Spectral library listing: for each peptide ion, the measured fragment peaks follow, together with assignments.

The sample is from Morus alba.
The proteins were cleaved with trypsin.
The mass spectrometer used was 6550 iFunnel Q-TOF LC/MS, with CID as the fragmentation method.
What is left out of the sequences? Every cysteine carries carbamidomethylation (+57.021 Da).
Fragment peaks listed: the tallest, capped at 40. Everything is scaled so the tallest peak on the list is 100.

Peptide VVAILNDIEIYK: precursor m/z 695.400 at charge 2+
(72.08,50) "imm. V"
(86.10,100) "imm. L/I"
(129.10,31) "y1-H2O"
(147.11,33) "y1"
(171.15,75) "a2"
(185.13,14) "int AI"
(199.14,89) "b2"
(217.10,14)
(241.15,14)
(270.18,72) "b3"
(284.18,13)
(294.18,15)
(310.17,15) "y2"
(343.16,15)
(355.27,14) "a4"
(356.27,15)
(368.16,13)
(383.27,21) "b4"
(397.28,18) "int VAIL"
(406.18,25)
(471.24,14)
(514.32,15)
(553.25,14)
(597.35,15)
(620.31,18)
(642.85,13)
(647.33,15)
(678.02,17)
(681.88,14)
(703.28,18)
(707.57,17)
(713.55,15)
(819.48,20)
(840.27,14)
(860.41,13)
(861.78,17)
(868.46,15)
(894.45,31) "y7"
(1007.54,33) "y8"
(1191.67,33) "y10"
Confidence in the match: fairly high

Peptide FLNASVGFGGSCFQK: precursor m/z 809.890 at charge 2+
(86.09,25) "imm. L/I"
(87.05,31)
(99.04,18)
(120.08,34) "imm. F"
(147.11,24) "y1"
(158.09,26) "int NA-CO"
(186.08,35) "int NA"
(233.16,40) "a2"
(244.11,17)
(261.16,29) "b2"
(375.20,19) "b3"
(376.21,18)
(422.23,21) "y3"
(446.24,38) "b4"
(465.16,35)
(488.24,18)
(493.13,17)
(515.25,18) "b5-H2O"
(516.23,16) "b5-NH3"
(582.26,17) "y4"
(615.32,47) "b6-NH3"
(628.92,21)
(633.34,23)
(667.39,20)
(671.30,18) "y13-NH3++"
(680.31,19)
(737.52,18)
(777.35,17)
(783.34,40) "y7"
(784.33,22)
(792.36,31)
(801.39,20) "p-NH3++"
(818.39,21)
(930.41,25) "y8"
(987.44,100) "y9"
(988.43,40)
(1086.50,53) "y10"
(1173.52,36) "y11"
(1244.55,18) "y12"
(1358.61,24) "y13"
Confidence in the match: high